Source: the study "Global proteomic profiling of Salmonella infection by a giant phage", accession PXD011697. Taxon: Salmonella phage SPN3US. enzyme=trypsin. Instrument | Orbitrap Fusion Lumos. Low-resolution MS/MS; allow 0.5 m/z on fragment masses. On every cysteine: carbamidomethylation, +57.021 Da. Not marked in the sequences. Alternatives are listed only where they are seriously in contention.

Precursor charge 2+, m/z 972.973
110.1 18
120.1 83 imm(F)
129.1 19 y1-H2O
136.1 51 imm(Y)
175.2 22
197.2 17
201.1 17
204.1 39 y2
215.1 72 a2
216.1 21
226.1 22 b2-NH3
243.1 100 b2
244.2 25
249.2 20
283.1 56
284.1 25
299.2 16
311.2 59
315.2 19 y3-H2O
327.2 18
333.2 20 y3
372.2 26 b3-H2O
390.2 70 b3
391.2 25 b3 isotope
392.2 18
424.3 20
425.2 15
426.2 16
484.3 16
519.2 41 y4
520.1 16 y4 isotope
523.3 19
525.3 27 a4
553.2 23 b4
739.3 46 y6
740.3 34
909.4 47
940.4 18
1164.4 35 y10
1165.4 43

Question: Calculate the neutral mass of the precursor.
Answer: It comes to 1943.931 Da, via (m/z − 1.00728) × 2.

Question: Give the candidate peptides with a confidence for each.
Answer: EIFYIDPQTVGYWEGK
Certainty: very strong

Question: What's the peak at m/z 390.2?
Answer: At m/z 390.2 the ion is b3, which denotes the first 3 residues (EIF), charge 1+.